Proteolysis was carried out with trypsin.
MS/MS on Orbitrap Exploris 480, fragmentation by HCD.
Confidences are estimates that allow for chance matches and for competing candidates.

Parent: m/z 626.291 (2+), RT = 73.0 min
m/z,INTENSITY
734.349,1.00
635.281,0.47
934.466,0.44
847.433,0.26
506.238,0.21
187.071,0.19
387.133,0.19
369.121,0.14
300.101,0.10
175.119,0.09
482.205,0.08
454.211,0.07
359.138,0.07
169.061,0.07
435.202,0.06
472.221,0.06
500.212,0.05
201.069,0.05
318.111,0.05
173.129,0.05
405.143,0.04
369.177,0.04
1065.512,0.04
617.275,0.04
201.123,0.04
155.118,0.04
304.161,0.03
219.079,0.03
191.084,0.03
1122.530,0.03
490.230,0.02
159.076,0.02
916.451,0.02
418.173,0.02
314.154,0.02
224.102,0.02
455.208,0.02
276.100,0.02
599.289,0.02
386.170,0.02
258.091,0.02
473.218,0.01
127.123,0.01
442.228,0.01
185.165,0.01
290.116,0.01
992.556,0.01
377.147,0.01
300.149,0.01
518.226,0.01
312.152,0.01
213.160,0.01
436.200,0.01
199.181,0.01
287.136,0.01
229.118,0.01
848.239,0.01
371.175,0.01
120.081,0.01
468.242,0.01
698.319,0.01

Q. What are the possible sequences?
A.
* EGMSIVEAMER	very strong

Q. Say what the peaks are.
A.
175.119	y1+
304.161	y2+
435.202	y3+
506.238	y4+
635.281	y5+
734.349	y6+
847.433	y7+
934.466	y8+
1065.512	y9+
1122.530	y10+
187.071	b2+
318.111	b3+
405.143	b4+
518.226	b5+
287.136	y2-NH3+
418.173	y3-NH3+
916.451	y8-H2O+
169.061	b2-H2O+
300.101	b3-H2O+
387.133	b4-H2O+
500.212	b5-H2O+
599.289	b6-H2O+
159.076	a2+
290.116	a3+
377.147	a4+
490.230	a5+
173.129	internal SI-CO
185.165	internal IV-CO
191.084	internal MS-CO
201.069	internal MS-H2O
201.123	internal SI
213.160	internal IV
219.079	internal MS
229.118	internal VE
258.091	internal GMS-H2O
276.100	internal GMS

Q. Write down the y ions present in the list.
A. y1, y2, y3, y4, y5, y6, y7, y8, y9 and y10.

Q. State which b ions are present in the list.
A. b2, b3, b4 and b5.

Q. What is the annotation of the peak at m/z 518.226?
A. m/z 518.226 is b5+: the first 5 residues (EGMSI), charge 1+.

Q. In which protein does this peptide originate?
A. Peptidyl-prolyl cis-trans isomerase A (Ppia, P10111), residues 134 to 144; it is shared, with other genes numbering 1.